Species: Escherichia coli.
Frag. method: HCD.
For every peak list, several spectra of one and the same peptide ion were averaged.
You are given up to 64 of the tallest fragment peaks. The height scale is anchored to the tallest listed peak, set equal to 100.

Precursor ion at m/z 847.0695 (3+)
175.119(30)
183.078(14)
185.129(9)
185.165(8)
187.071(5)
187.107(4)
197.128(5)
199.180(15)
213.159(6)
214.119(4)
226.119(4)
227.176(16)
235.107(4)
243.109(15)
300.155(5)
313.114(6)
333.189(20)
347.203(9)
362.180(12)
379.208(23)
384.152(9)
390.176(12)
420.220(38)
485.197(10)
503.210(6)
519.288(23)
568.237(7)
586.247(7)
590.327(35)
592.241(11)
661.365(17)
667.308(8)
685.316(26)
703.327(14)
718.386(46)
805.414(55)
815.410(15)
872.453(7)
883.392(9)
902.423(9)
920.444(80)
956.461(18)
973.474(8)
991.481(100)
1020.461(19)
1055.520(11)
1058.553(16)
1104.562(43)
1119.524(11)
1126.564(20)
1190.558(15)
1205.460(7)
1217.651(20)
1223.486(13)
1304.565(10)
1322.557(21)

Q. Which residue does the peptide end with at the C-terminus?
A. Arginine (R).

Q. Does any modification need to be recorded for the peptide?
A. Reportable modification: yes; deamidation on N1, oxidation on M10 and deamidation on N12.

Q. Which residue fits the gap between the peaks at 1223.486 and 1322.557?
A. A residue mass of 99.068, that of valine (V), matches the observed gap of 99.071.

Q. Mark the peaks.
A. y1 +R = 175.119 | y3 +GT = 333.189 | y4 +S = 420.220 | y5 +V = 519.288 | y6 +A = 590.327 | y7 +A = 661.365 | y8 +G = 718.386 | y9 +S = 805.414 | y10 +D = 920.444 | y11 +A = 991.481 | y12 +L = 1104.562 | y13 +L = 1217.651 | b6 = 503.210 | b8 +TV = 703.327 | b14 = 1223.486 | b15 +V = 1322.557 | y11-H2O = 973.474 | b4-H2O = 313.114 | b5-H2O = 384.152 | b6-H2O = 485.197 | b7-H2O = 586.247 | b8-H2O = 685.316 | int. LA = 185.129 | int. VL-CO = 185.165 | int. AD = 187.071 | int. VS = 187.107 | int. LL-CO = 199.180 | int. VL = 213.159 | int. GGV = 214.119 | int. LL = 227.176 | int. LAD = 300.155

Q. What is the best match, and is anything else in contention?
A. N(+0.98)GGTATTVSM(+15.99)GN(+0.98)GGVLLADSGAAVSGTR
ID confidence: 0.99

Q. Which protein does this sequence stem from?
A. Antigen 43 (flu, P39180), residues 372 to 399.

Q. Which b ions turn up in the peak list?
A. b6, b8, b14 and b15.